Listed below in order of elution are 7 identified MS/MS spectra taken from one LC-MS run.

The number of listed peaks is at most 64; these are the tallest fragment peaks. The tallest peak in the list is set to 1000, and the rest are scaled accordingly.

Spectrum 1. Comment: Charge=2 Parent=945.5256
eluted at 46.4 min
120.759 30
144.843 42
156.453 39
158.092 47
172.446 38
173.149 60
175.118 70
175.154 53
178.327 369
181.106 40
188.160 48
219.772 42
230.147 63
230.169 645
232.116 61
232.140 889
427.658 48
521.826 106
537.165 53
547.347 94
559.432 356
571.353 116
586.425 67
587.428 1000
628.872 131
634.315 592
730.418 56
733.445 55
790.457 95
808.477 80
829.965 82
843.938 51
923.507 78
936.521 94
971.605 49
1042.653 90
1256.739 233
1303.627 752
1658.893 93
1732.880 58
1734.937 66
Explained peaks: 175.118 [y1 +R], 232.140 [y2 +G], 634.315 [y6], 1303.627 [y12], 587.428 [b1 +[+229.1629]-K[+229.1629]], 971.605 [b4 +PWT], 1042.653 [b5 +A], 571.353 [b6(2+) +V], 1256.739 [b7 +D], 628.872 [b7(2+)], 829.965 [b11(2+)], 158.092 [y1-17], 559.432 [a1], 936.521 [precursor-18(2+)], 230.169 [tag ion]
Call: [+229.1629]-K[+229.1629]PWTAVDTSVDGR - secure
Share of listed intensity explained: 73%

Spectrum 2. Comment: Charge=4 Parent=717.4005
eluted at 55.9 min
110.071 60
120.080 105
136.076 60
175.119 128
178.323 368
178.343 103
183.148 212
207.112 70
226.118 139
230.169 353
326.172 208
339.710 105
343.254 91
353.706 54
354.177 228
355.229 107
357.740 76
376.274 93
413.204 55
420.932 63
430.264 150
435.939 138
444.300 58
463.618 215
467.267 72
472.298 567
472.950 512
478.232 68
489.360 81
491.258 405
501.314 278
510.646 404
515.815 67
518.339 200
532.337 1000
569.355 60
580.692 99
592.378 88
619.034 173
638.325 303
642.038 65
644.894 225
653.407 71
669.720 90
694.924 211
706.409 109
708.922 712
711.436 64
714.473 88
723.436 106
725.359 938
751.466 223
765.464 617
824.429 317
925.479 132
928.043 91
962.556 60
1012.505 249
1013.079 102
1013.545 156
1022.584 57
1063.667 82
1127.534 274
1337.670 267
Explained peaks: 175.119 [y1 +R], 491.258 [y5], 638.325 [y6 +F], 725.359 [y7 +S], 824.429 [y8 +V], 925.479 [y9 +T], 1012.505 [y10 +S], 1127.534 [y11 +D], 1337.670 [y13 +PI], 343.254 [b1 +[+229.1629]-L], 472.298 [b2 +E], 569.355 [b3 +P], 706.409 [b4 +H], 353.706 [b4(2+)], 1063.667 [b5 +K[+229.1629]], 532.337 [b5(2+)], 355.229 [b5(3+)], 644.894 [b7(2+) +PQ], 430.264 [b7(3+)], 708.922 [b8(2+) +Q], 472.950 [b8(3+)], 765.464 [b9(2+) +I], 510.646 [b9(3+)], 580.692 [b11(3+) +PI], 928.043 [b12(2+) +D], 619.034 [b12(3+)], 354.177 [y7-18(2+)], 962.556 [b13-18(2+)], 1013.079 [b14-18(2+)], 444.300 [a2], 226.118 [internal-PQ], 326.172 [internal-PID], 413.204 [internal-PIDS], 592.378 [internal-PHK[+229.1629]], 711.436 [internal-K[+229.1629]PQQ], 110.071 [imm H], 120.080 [imm F], 230.169 [tag ion]
Call: [+229.1629]-LEPHK[+229.1629]PQQIPIDSTVSFGASTR - secure
Share of listed intensity explained: 74%

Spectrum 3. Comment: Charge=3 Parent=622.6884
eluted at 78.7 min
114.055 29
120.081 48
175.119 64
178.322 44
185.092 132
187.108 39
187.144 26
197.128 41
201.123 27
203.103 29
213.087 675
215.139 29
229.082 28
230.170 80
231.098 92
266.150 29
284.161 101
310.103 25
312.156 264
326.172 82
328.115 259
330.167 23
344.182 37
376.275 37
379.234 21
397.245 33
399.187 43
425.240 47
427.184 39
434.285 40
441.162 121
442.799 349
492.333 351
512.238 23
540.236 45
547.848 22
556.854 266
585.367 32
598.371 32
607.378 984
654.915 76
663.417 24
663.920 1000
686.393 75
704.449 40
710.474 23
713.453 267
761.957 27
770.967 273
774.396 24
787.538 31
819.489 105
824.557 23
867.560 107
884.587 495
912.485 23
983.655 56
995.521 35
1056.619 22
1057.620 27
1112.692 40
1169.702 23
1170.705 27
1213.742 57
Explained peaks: 175.119 [y1 +R], 787.538 [y5], 884.587 [y6 +P], 442.799 [y6(2+)], 983.655 [y7 +V], 492.333 [y7(2+)], 1112.692 [y8 +E], 556.854 [y8(2+)], 1213.742 [y9 +T], 607.378 [y9(2+)], 663.920 [y10(2+) +L], 713.453 [y11(2+) +V], 770.967 [y12(2+) +D], 819.489 [y13(2+) +P], 114.055 [b1 +[+42.0106]-A], 229.082 [b2 +D], 441.162 [b4 +PD], 867.560 [y6-17], 434.285 [y6-17(2+)], 547.848 [y8-18(2+)], 598.371 [y9-18(2+)], 654.915 [y10-18(2+)], 704.449 [y11-18(2+)], 761.957 [y12-18(2+)], 185.092 [internal-DP-28], 187.144 [internal-LT-28], 197.128 [internal-VP], 203.103 [internal-TE-28], 213.087 [internal-DP], 215.139 [internal-LT], 231.098 [internal-TE], 312.156 [internal-PDV], 326.172 [internal-EVP], 328.115 [internal-DPD], 330.167 [internal-TEV], 344.182 [internal-LTE], 425.240 [internal-PDVL], 427.184 [internal-DPDV], 710.474 [internal-PAALK[+229.1629]], 230.170 [tag ion]
Call: [+42.0106]-ADPDVLTEVPAALK[+229.1629]R - secure
Share of listed intensity explained: 89%

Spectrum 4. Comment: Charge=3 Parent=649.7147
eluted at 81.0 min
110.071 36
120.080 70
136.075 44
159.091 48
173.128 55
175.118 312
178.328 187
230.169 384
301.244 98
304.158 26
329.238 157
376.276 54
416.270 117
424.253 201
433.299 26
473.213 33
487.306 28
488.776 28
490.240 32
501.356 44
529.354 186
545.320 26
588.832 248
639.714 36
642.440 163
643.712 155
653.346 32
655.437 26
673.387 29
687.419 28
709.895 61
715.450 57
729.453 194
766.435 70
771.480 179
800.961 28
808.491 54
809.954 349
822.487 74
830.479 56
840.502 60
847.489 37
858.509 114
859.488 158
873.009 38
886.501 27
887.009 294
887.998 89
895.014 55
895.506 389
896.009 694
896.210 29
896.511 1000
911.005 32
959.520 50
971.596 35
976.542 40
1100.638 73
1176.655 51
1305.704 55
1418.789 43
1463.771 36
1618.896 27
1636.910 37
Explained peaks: 175.118 [y1 +R], 304.158 [y2 +E], 490.240 [y3 +W], 847.489 [y4 +K[+229.1629]], 424.253 [y4(2+)], 976.542 [y5 +E], 488.776 [y5(2+)], 545.320 [y6(2+) +L], 1176.655 [y7 +S], 588.832 [y7(2+)], 1305.704 [y8 +E], 653.346 [y8(2+)], 1418.789 [y9 +L], 709.895 [y9(2+)], 766.435 [y10(2+) +I], 1618.896 [y11 +S], 809.954 [y11(2+)], 329.238 [b1 +[+229.1629]-V], 416.270 [b2 +S], 529.354 [b3 +I], 642.440 [b4 +L], 771.480 [b5 +E], 858.509 [b6 +S], 971.596 [b7 +L], 1100.638 [b8 +E], 729.453 [b9(2+) +K[+229.1629]], 822.487 [b10(2+) +W], 887.009 [b11(2+) +E], 473.213 [y3-17], 830.479 [y4-17], 959.520 [y5-17], 840.502 [b6-18], 301.244 [a1], 501.356 [a3], 643.712 [precursor-18(3+)], 487.306 [internal-EK[+229.1629]], 673.387 [internal-EK[+229.1629]W], 687.419 [internal-SLEK[+229.1629]], 159.091 [imm W], 230.169 [tag ion]
Call: [+229.1629]-VSILESLEK[+229.1629]WER - secure
Share of listed intensity explained: 57%

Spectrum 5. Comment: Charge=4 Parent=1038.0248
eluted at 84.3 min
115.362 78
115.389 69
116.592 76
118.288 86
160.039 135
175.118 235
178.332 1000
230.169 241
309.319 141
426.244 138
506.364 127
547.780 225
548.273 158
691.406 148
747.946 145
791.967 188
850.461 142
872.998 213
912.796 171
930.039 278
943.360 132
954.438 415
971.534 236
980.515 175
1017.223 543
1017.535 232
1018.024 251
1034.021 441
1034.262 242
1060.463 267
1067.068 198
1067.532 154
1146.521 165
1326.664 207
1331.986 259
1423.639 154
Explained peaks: 175.118 [y1 +R], 547.780 [y8(2+)], 954.438 [y15(2+)], 1060.463 [y17(2+) +PD], 1146.521 [y19(2+) +TA], 691.406 [b7(2+)], 747.946 [b8(2+) +L], 872.998 [b10(2+) +SY], 230.169 [tag ion]
Call: [+229.1629]-YRPTK[+229.1629]NYLSYLTAPDYSAFETDIMRNEFER - probable
Share of listed intensity explained: 25%

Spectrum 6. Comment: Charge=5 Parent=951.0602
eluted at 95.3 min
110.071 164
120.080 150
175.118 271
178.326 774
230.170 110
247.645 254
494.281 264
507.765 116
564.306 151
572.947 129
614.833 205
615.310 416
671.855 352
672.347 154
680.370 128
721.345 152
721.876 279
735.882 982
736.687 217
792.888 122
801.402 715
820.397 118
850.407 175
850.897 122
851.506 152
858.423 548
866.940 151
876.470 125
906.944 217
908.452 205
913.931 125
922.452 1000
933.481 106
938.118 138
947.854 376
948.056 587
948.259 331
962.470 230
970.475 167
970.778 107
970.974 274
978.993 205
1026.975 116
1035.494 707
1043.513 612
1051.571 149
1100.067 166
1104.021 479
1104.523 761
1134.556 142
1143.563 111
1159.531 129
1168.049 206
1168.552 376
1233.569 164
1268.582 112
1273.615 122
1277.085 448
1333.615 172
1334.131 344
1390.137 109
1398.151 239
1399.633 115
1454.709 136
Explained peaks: 175.118 [y1 +R], 494.281 [y3 +YR], 247.645 [y3(2+)], 850.407 [y13(2+)], 906.944 [y14(2+) +L], 970.974 [y15(2+) +Q], 1035.494 [y16(2+) +E], 1104.021 [y17(2+) +H], 1168.049 [y18(2+) +Q], 1233.569 [y19(2+) +M], 1277.085 [y20(2+) +S], 1333.615 [y21(2+) +I], 1398.151 [y22(2+) +E], 1454.709 [y23(2+) +I], 507.765 [b6(2+)], 564.306 [b7(2+) +L], 614.833 [b8(2+) +T], 671.855 [b9(2+) +N], 735.882 [b10(2+) +Q], 801.402 [b11(2+) +M], 858.423 [b12(2+) +N], 922.452 [b13(2+) +Q], 978.993 [b14(2+) +I], 1043.513 [b15(2+) +E], 1100.067 [b16(2+) +I], 1143.563 [b17(2+) +S], 820.397 [y6-17], 933.481 [y7-17], 962.470 [y15-17(2+)], 1026.975 [y16-17(2+)], 1159.531 [y18-17(2+)], 1268.582 [y20-17(2+)], 792.888 [b11-17(2+)], 913.931 [b13-17(2+)], 970.475 [b14-17(2+)], 1134.556 [b17-18(2+)], 110.071 [imm H], 120.080 [imm F], 230.170 [tag ion], 1104.523 [y17(2+) iso1], 1168.552 [y18(2+) iso1]
Call: [+229.1629]-C[+57.0215]LRPEELTNQMNQIEISMQHEQLEESFQELVEDYRR - secure
Share of listed intensity explained: 69%

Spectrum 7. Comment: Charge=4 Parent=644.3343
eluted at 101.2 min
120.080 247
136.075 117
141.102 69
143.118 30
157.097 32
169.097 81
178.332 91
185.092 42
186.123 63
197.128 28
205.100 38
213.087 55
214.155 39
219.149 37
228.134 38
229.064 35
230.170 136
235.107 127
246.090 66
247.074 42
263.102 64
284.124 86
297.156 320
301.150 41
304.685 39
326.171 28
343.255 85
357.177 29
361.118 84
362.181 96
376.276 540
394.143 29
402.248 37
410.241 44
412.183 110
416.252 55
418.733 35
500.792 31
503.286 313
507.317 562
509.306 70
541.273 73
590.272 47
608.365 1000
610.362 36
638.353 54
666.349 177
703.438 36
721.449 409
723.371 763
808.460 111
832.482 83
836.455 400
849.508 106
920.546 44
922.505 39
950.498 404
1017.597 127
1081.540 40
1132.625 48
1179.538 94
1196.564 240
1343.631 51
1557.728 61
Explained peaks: 376.276 [y1 +K[+229.1629]], 507.317 [y2 +M], 608.365 [y3 +T], 304.685 [y3(2+)], 721.449 [y4 +I], 849.508 [y5 +Q], 920.546 [y6 +A], 1017.597 [y7 +P], 509.306 [y7(2+)], 1132.625 [y8 +D], 343.255 [b1 +[+229.1629]-L], 503.286 [b2 +C[+57.0215]], 666.349 [b3 +Y], 723.371 [b4 +G], 836.455 [b5 +L], 950.498 [b6 +N], 1081.540 [b7 +M], 1196.564 [b8 +D], 1343.631 [b9 +F], 1557.728 [b11 +VD], 703.438 [y4-18], 832.482 [y5-17], 416.252 [y5-18(2+)], 500.792 [y7-17(2+)], 1179.538 [b8-17], 638.353 [a3], 808.460 [a5], 922.505 [a6], 141.102 [internal-PA-28], 169.097 [internal-PA], 185.092 [internal-DP-28], 213.087 [internal-DP], 228.134 [internal-LN], 235.107 [internal-DF-28], 246.090 [internal-NM], 247.074 [internal-MD], 263.102 [internal-DF], 284.124 [internal-DPA], 297.156 [internal-PAQ], 361.118 [internal-NMD], 394.143 [internal-MDF], 410.241 [internal-PAQI], 412.183 [internal-DPAQ], 120.080 [imm F], 136.075 [imm Y], 230.170 [tag ion]
Call: [+229.1629]-LC[+57.0215]YGLNMDFVDPAQITMK[+229.1629] - secure
Share of listed intensity explained: 90%

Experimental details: The sample material stems from Homo sapiens. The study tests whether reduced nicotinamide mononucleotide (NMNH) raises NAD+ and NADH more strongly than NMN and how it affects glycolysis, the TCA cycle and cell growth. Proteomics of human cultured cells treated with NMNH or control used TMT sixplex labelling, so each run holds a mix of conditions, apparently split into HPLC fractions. Experimental condition: material: cultured cells. Enzymatic digestion was performed using trypsin. Spectra from Orbitrap Fusion Lumos, fragmentation method HCD.